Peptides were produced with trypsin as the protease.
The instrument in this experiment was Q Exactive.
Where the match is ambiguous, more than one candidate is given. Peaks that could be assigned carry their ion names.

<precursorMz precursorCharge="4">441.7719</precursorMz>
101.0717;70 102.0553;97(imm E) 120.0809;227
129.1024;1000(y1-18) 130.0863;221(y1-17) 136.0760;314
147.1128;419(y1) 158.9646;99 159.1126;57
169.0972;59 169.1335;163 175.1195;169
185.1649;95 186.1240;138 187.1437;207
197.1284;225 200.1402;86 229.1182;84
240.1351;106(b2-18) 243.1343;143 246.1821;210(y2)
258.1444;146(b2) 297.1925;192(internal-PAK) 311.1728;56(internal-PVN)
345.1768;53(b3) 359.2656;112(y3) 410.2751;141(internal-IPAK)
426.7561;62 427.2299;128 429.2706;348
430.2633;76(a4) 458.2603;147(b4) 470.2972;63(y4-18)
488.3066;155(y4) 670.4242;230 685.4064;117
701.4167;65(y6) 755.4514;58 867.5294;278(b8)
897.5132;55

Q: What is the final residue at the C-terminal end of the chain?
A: Lysine, symbol K.

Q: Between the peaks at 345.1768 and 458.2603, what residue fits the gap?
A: The two peaks differ by 113.0835; this matches leucine or isoleucine (L/I), residue mass 113.0841.

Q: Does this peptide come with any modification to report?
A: No reportable modification.

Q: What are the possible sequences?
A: KESIPAKIPVNVELVK
Confidence: 99%

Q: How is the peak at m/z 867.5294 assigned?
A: m/z: 867.5294 | Ion: b8 | Description: the first 8 residues (KESIPAKI), charge 1+

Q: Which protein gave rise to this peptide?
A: D-ribose ABC transporter substrate-binding protein (FUT82_10675, A0AAE6M819, Treponema phagedenis), residues 280 to 295 (shared; other genes: 1).

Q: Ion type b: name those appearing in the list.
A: b2, b3, b4 and b8.

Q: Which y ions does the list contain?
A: y1, y2, y3, y4 and y6.